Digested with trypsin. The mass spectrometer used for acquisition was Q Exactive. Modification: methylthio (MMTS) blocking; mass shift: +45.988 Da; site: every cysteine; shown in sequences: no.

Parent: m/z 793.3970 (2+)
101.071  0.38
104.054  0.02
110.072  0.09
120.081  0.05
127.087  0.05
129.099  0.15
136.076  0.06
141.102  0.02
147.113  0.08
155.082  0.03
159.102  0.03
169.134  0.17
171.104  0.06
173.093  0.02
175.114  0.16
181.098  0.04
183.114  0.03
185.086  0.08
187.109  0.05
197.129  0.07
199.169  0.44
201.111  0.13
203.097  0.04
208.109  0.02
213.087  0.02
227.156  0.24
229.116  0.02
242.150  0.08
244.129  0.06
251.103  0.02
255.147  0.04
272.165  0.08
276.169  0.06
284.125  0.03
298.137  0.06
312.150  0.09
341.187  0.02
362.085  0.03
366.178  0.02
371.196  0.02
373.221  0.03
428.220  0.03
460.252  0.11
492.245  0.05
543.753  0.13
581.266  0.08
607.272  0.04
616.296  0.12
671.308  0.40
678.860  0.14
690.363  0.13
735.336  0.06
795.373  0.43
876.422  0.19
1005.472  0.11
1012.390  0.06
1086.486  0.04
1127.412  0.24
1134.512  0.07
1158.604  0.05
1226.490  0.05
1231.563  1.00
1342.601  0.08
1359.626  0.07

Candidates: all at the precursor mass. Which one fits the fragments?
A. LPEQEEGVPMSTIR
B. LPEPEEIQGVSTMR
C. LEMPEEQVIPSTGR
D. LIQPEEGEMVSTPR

(D)

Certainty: 0.99
What each peak is:
- 373.22: y3
- 460.25: y4
- 690.36: y6
- 876.42: y8
- 1005.47: y9
- 1134.51: y10
- 1231.56: y11
- 1359.63: y12
- 255.15: y2-NH3
- 1342.60: y12-NH3
- 671.31: y12-H2O(2+)
- 101.07: imm Q
- 104.05: imm M